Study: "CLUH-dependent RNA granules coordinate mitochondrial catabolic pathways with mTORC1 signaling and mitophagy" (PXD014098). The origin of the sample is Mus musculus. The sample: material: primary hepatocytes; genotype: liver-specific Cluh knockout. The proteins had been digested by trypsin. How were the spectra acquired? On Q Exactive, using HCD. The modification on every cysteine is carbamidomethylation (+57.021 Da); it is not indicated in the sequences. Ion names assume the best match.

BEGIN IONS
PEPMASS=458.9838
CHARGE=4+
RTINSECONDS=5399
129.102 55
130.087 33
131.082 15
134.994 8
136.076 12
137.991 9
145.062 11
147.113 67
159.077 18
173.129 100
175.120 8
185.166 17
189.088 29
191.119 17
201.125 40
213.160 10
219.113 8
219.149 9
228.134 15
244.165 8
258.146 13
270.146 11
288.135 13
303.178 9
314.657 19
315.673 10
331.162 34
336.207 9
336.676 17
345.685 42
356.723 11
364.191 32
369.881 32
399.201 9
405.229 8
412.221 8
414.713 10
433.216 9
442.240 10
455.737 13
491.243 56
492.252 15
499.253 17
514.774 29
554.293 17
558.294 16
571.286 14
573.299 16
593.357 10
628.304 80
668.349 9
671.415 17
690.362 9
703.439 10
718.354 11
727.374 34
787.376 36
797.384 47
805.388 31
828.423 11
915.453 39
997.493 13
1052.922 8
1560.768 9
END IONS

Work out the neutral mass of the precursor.
The neutral mass is 1831.906 Da, from (m/z − 1.00728) × 4.

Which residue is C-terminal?
Lysine (K)

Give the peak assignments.
147.113 -> y1 +K; 491.243 -> y4 +SQE; 628.304 -> y5 +H; 314.657 -> y5++; 727.374 -> y6 +V; 364.191 -> y6++; 828.423 -> y7 +T; 414.713 -> y7++; 915.453 -> y8 +S; 514.774 -> y9++ +L; 558.294 -> y10++ +S; 554.293 -> y14+++; 573.299 -> y15+++ +G; 442.240 -> b4; 571.286 -> b5 +E; 718.354 -> b6 +F; 805.388 -> b7 +S; 129.102 -> y1-H2O; 130.087 -> y1-NH3; 787.376 -> b7-H2O; 145.062 -> a2; 258.146 -> a3; 690.362 -> a6; 173.129 -> int SL-CO; 189.088 -> int ST; 201.125 -> int SL

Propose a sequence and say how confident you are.
* DGLREFSLSTVHSQEK, 99%

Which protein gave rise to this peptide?
Peroxisomal ATPase PEX1 (Pex1, Q5BL07), residues 493 to 508.